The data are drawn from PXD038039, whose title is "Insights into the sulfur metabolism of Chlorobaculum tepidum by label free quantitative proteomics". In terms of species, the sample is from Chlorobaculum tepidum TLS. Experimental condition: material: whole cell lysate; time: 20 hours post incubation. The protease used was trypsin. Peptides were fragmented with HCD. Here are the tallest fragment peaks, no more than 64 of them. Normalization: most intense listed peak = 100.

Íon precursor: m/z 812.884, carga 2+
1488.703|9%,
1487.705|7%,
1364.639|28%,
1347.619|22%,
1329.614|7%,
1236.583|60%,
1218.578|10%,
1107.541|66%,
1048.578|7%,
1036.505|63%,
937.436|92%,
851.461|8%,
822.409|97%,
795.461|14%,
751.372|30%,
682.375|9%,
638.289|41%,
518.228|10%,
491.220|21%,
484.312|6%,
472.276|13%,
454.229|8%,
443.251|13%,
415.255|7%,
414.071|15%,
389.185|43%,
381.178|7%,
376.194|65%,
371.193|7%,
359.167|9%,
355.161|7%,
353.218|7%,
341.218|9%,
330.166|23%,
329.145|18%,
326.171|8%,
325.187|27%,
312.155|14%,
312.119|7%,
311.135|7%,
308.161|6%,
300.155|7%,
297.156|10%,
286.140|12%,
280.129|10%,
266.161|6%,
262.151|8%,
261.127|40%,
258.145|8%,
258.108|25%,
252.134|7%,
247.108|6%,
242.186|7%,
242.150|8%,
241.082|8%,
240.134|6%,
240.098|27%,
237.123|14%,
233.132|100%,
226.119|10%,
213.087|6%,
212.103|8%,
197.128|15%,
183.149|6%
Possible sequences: {"M[+15.9949]LQEAVDALFDNSR": "99%"}
PTMs: oxidation on M1 | Formula: C68H109N19O25S | Calculated mass: 1623.7563 Da | Taxon: Chlorobaculum tepidum | Precursor neutral mass: 1623.753 Da | Order taken from the database: M1-L2, S13-R14
Annotated peaks: 262.15 = y2 | 376.19 = y3 | 491.22 = y4 | 638.29 = y5 | 751.37 = y6 | 822.41 = y7 | 937.44 = y8 | 1036.51 = y9 | 1107.54 = y10 | 1236.58 = y11 | 1364.64 = y12 | 261.13 = b2 | 389.19 = b3 | 518.23 = b4 | 359.17 = y3-NH3 | 1218.58 = y11-H2O | 1347.62 = y12-NH3 | 197.13 = b2-CH4SO | 325.19 = b3-CH4SO | 454.23 = b4-CH4SO | 233.13 = a2 | 240.10 = internal QE-H2O | 242.15 = internal LQ | 258.11 = internal QE | 286.14 = internal AVD | 300.16 = internal EAV | 311.14 = internal QEA-H2O | 329.15 = internal QEA | 371.19 = internal LQE